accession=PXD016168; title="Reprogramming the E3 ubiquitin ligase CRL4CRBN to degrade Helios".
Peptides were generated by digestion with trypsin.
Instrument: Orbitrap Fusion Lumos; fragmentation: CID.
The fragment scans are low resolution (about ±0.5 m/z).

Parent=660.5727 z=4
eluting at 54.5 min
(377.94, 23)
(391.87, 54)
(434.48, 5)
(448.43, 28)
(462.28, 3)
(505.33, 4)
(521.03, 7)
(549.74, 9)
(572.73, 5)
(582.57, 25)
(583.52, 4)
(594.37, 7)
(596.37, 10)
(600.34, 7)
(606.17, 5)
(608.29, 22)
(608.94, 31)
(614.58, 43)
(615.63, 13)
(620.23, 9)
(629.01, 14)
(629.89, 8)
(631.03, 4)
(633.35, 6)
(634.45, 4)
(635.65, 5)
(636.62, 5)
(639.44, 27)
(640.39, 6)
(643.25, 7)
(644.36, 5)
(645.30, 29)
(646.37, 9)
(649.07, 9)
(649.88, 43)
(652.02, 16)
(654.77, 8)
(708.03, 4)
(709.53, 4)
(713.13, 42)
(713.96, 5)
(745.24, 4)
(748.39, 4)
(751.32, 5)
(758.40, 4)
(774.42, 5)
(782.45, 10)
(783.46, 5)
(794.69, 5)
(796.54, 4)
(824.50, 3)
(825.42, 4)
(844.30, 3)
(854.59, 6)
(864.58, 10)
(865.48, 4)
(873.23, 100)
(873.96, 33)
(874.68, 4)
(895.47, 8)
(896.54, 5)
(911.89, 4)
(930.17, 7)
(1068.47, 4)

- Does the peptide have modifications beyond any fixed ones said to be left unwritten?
  Yes, the peptide has a TMT 6/10/11-plex tag on the N-terminus, carbamidomethylation on C2 and carbamidomethylation on C20.

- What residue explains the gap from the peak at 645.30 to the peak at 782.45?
  The gap comes to 137.15. The residue that fits is histidine (H), residue mass 137.06.

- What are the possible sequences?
  (tmt)-LC(cam)AAHLPTESDAPNHYQAVC(cam)R
Confidence: 0.99

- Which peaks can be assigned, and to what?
  - b5²⁺, 391.87
- b6²⁺, 448.43
- y4, 505.33
- y15³⁺, 582.57
- y10²⁺, 608.29
- y16³⁺, 620.23
- y5, 633.35
- b4, 645.30
- b4 isotope, 646.37
- y12²⁺, 709.53
- b11²⁺ or y19³⁺, 713.13
- b12²⁺, 748.39
- b5, 782.45
- b5 isotope, 783.46
- y14²⁺, 824.50
- y15²⁺, 873.23
- b6, 895.47
- b6 isotope, 896.54

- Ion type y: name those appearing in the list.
  y4, y5, y10, y12, y14, y15 and y16.

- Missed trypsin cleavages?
  Missed sites: 0.

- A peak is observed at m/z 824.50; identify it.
  m/z 824.50 is labelled y14²⁺, which refers to the last 14 residues (TESDAPNHYQAVCR), charge 2+.